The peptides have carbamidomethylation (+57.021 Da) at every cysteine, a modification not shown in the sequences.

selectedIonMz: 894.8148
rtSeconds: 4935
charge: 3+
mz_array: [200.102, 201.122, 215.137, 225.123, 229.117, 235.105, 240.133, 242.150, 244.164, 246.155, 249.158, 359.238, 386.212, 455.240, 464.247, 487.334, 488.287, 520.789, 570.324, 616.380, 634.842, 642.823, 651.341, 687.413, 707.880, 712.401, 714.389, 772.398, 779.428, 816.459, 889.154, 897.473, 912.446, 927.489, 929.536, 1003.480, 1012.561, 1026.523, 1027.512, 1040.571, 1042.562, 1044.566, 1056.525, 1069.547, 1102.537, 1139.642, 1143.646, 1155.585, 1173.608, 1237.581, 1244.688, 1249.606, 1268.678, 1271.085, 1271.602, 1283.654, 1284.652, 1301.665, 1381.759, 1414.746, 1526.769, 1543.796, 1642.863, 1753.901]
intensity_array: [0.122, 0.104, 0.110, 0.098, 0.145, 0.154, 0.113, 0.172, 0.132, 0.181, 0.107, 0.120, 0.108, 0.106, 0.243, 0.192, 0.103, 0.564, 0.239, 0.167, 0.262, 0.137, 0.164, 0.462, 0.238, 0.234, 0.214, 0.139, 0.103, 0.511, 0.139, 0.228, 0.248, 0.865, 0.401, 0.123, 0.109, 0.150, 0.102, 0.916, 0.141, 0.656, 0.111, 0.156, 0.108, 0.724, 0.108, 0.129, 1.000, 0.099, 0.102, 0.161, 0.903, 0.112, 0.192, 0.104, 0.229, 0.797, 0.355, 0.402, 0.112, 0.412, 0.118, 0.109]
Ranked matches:
* ALRELESQLVELQEDLEAEKIAR (99%)
Formula: C115H196N32O41
Calculated monoisotopic mass: 2681.4236 Da
Precursor mass error: -0.4 ppm
Explained intensity: 77%
Bond coverage: 15 of 22
Precursor neutral mass: 2681.423 Da
Fragment matches: 246.155 y2 | 359.238 y3 | 487.334 y4 | 616.380 y5 | 687.413 y6 | 816.459 y7 | 929.536 y8 | 1044.566 y9 | 1173.608 y10 | 1301.665 y11 | 651.341 y11^2+ | 1414.746 y12 | 707.880 y12^2+ | 1543.796 y13 | 772.398 y13^2+ | 1642.863 y14 | 712.401 b6 | 927.489 b8 | 464.247 b8^2+ | 1040.571 b9 | 520.789 b9^2+ | 1139.642 b10 | 570.324 b10^2+ | 1268.678 b11 | 634.842 b11^2+ | 1381.759 b12 | 1753.901 b15 | 1155.585 y10-H2O | 1283.654 y11-H2O | 1284.652 y11-NH3 | 642.823 y11-NH3^2+ | 1526.769 y13-NH3 | 455.240 b8-H2O^2+ | 201.122 int(VE-CO) | 229.117 int(VE) | 242.150 int(QL)

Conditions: Species sampled: Nasonia vitripennis. The digestion used trypsin. Source instrument: Q Exactive HF.